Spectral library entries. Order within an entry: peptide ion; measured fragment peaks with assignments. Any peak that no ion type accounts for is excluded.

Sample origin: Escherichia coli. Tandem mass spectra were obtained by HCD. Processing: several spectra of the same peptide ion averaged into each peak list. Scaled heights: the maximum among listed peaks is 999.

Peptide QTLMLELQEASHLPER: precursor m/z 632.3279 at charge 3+
175.120 528 y1
202.120 116 a2
212.104 306 b2-H2O
213.088 127 b2-NH3
230.115 404 b2
325.189 185 b3-H2O
343.200 112 b3
374.177 144 internal-MLE
401.217 999 y3
456.228 107 b4-H2O
457.215 162 b4-NH3
514.302 384 y4
524.765 118 y9-H2O++
525.256 219 y9-NH3++
533.771 115 y9++
569.314 111 b5-H2O
590.309 310 y10++
626.328 290 parent-H2O+++
645.830 168 y11-H2O++
651.361 290 y5
654.834 298 y11++
698.358 267 b6-H2O
711.377 385 y12++
738.395 472 y6
776.898 180 y13++
809.431 494 y7
833.441 176 y14++
938.474 542 y8
1049.513 112 y9-NH3
1066.535 337 y9
1179.618 176 y10
1308.659 113 y11
Confidence in the match: 99%